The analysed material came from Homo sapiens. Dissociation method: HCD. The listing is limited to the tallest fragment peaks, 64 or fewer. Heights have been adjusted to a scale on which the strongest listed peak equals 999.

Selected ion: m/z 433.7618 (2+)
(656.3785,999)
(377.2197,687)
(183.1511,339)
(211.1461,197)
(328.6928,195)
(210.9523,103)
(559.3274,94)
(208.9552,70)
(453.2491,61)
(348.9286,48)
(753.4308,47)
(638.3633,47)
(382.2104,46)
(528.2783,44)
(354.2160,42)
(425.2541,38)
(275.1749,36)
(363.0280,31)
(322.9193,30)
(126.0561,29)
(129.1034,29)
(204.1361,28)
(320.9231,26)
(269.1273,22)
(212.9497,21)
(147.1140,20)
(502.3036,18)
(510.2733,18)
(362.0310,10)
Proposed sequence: LPPGGGLAGK (0.99)
Mods: none
Molecular formula: C39H67N11O11
Calculated monoisotopic mass: 865.5022 Da
Precursor error: +7.9 ppm
Bond coverage: 7 of 9
Protein's organism: Homo sapiens
Measured neutral mass: 865.509 Da
Residues whose order the peaks leave open: G5-L7
Annotation:
(656.3785,999) [y8]
(377.2197,687) [y9²⁺]
(183.1511,339) [a2]
(211.1461,197) [b2]
(328.6928,195) [y8²⁺]
(210.9523,103) [unknown]
(559.3274,94) [y7]
(208.9552,70) [unknown]
(453.2491,61) [int(PGGGLA)]
(348.9286,48) [unknown]
(753.4308,47) [y9]
(638.3633,47) [unknown]
(382.2104,46) [int(PGGGL)]
(528.2783,44) [unknown]
(354.2160,42) [unknown]
(425.2541,38) [unknown]
(275.1749,36) [y3]
(363.0280,31) [unknown]
(322.9193,30) [unknown]
(126.0561,29) [unknown]
(129.1034,29) [y1-H2O]
(204.1361,28) [y2]
(320.9231,26) [unknown]
(269.1273,22) [int(PGGG)]
(212.9497,21) [unknown]
(147.1140,20) [y1]
(502.3036,18) [y6]
(510.2733,18) [unknown]
(362.0310,10) [unknown]